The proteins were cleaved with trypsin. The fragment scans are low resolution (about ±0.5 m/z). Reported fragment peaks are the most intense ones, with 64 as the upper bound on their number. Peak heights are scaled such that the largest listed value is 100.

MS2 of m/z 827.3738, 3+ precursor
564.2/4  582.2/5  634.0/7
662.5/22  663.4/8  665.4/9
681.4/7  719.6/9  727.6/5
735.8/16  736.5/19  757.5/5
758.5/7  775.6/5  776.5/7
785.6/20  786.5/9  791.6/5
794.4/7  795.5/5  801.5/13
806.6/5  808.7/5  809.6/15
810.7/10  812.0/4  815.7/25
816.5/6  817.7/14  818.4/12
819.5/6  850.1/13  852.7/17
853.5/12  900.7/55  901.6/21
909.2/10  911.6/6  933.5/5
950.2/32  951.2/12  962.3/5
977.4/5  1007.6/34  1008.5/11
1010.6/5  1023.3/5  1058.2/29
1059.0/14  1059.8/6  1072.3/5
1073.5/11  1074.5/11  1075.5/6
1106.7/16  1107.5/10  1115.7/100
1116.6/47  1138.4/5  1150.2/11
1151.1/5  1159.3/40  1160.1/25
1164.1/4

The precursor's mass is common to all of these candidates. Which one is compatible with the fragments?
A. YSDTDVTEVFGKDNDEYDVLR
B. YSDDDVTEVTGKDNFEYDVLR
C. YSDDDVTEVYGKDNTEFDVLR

YSDTDVTEVFGKDNDEYDVLR, option A.

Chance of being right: 0.99
Peak annotations: y19^2 = 1115.7, y15^2 = 900.7, y20^2 = 1159.3, y17^2 = 1007.6, y16^2 = 950.2, y18^2 = 1058.2, y11^2 = 662.5, y13^2 = 785.6, y12^2 = 735.8, y14^2 = 850.1, y5 = 665.4, b6 = 681.4, y6 = 794.4, b5 = 582.2, y9 = 1138.4, b9 = 1010.6, b5-H2O = 564.2